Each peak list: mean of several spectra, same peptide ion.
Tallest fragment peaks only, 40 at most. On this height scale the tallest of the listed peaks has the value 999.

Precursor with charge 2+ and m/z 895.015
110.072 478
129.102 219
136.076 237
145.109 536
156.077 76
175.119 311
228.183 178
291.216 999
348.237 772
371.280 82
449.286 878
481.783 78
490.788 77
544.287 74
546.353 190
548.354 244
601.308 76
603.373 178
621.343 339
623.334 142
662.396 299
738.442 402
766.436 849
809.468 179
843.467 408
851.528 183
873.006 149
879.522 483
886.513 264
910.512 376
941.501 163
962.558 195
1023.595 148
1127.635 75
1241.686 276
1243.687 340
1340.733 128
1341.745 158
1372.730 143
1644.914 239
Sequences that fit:
#1 (+144.10)-K(+144.10)EGYITFNVTGK(+144.10)	0.99
Molecular formula: C74[13C]9H133N18[15N]3O22
Explained intensity: 75%
Bond coverage: 11 of 11
Order not shown by the fragments: none
Fragment matches:
imm(Y)	136.076
tag ion	145.109
y1	291.216
y2	348.237
y3	449.286
b6-H2O 2+	481.783
b6 2+	490.788
b2	546.353
y4	548.354
b3	603.373
b8 2+	621.343
y5	662.396
a4	738.442
b4	766.436
y6	809.468
a5	851.528
b5	879.522
prec-NH3 2+	886.513
y7	910.512
b6-H2O	962.558
y8	1023.595
b7	1127.635
b8	1241.686
y10	1243.687
y11	1372.730

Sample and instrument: The sample comes from Plasmodium falciparum. The method of fragmentation was HCD.